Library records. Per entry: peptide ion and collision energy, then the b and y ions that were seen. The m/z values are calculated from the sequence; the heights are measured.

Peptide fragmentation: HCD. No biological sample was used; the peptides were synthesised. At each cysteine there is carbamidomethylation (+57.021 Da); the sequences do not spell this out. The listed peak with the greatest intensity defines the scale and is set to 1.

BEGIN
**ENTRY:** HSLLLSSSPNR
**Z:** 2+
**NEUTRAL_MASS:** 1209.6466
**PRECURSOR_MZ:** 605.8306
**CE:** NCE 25
mz|Relative|annotation
1073.595|0.639|y10
1036.542|0.034|b10
986.563|0.825|y9
873.479|0.544|y8
825.446|0.040|b8
760.395|0.706|y7
738.414|0.040|b7
651.382|0.100|b6
647.311|0.843|y6
564.350|0.436|b5
560.279|0.241|y5
537.301|0.013|y10++
473.247|0.135|y4
451.266|0.482|b4
386.215|0.086|y3
338.182|0.324|b3
289.162|0.010|y2
225.098|1.000|b2
175.119|0.055|y1
END

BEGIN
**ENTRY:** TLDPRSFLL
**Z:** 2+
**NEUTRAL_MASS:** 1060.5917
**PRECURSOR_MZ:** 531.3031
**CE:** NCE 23
mz|Relative|annotation
960.551|0.031|y8
930.504|0.283|b8
847.467|1.000|y7
817.420|0.204|b7
732.440|0.950|y6
670.352|0.009|b6
635.388|0.008|y5
583.320|0.009|b5
480.779|0.034|y8++
465.756|0.141|b8++
424.237|0.017|y7++
409.214|0.054|b7++
392.254|0.004|y3
366.724|0.018|y6++
330.166|0.293|b3
245.186|0.068|y2
215.139|0.515|b2
132.102|0.154|y1
END

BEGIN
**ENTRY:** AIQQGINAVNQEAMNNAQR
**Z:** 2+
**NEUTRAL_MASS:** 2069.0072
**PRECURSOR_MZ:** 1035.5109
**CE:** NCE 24
mz|Relative|annotation
1629.776|0.204|y15
1459.671|0.491|y13
1345.628|0.276|y12
1274.591|0.242|y11
1175.522|1.000|y10
1061.479|0.206|y9
943.450|0.197|y17++
895.500|0.206|b9
879.421|0.259|y16++
804.378|0.326|y7
796.431|0.195|b8
602.300|0.447|y5
498.267|0.204|b5
175.119|0.330|y1
END

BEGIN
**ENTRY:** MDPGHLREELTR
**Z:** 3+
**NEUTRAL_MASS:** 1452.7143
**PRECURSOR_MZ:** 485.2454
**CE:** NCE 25
mz|Relative|annotation
661.844|0.134|y11++
651.292|0.001|b6
647.336|0.003|y5
604.331|1.000|y10++
589.785|0.001|b10++
555.804|0.074|y9++
538.208|0.003|b5
533.243|0.002|b9++
527.294|0.029|y8++
518.293|0.003|y4
458.764|0.021|y7++
402.222|0.008|y6++
401.149|0.002|b4
389.251|0.006|y3
276.167|0.001|y2
247.075|0.122|b2
175.119|0.006|y1
END

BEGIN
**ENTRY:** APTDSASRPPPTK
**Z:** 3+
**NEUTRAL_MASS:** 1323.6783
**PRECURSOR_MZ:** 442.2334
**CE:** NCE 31
mz|Relative|annotation
1156.596|0.049|y11
1055.548|0.080|y10
940.521|0.146|y9
853.489|0.076|y8
782.452|0.121|y7
695.420|0.028|y6
627.328|0.202|y12++
578.801|1.000|y11++
539.319|0.271|y5
528.278|0.388|y10++
490.743|0.007|b10++
472.204|0.007|b5
470.764|0.318|y9++
442.266|0.082|y4
442.217|0.023|b9++
427.248|0.038|y8++
393.691|0.018|b8++
391.730|0.023|y7++
385.172|0.006|b4
345.213|0.062|y3
248.160|0.021|y2
169.097|0.127|b2
147.113|0.172|y1
END

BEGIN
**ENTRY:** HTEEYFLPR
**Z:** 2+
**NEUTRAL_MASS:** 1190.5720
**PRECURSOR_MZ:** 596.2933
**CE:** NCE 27
mz|Relative|annotation
1054.520|0.895|y8
1017.468|0.007|b8
953.473|0.851|y7
920.415|0.073|b7
824.430|0.236|y6
807.331|0.047|b6
695.388|0.243|y5
660.262|0.051|b5
532.324|0.149|y4
527.764|0.025|y8++
497.199|0.101|b4
385.256|0.095|y3
368.156|0.071|b3
272.172|0.196|y2
239.114|1.000|b2
175.119|0.056|y1
END

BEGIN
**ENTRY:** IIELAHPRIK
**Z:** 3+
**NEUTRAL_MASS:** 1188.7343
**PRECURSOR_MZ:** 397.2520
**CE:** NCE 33
mz|Relative|annotation
963.573|0.045|y8
834.531|0.137|y7
721.447|0.268|y6
650.410|0.250|y5
538.832|0.124|y9++
522.322|0.038|b9++
513.351|1.000|y4
482.290|0.187|y8++
465.780|0.004|b8++
417.769|0.132|y7++
416.298|0.038|y3
361.227|0.088|y6++
356.218|0.072|b3
339.203|0.002|b6++
325.708|0.206|y5++
260.197|0.018|y2
257.179|0.015|y4++
227.175|0.050|b2
147.113|0.034|y1
END

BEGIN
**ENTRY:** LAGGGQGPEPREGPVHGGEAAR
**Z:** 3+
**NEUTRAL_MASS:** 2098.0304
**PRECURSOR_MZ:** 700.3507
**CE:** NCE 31
mz|Relative|annotation
993.480|0.330|y21++
957.962|1.000|y20++
929.451|0.125|y19++
900.940|0.112|y18++
872.430|0.105|y17++
808.400|0.632|y16++
779.890|0.297|y15++
770.387|0.082|b16++
731.363|0.069|y14++
666.842|0.360|y13++
560.279|0.167|y6
484.251|0.106|b6
349.172|0.141|y7++
185.128|0.166|b2
END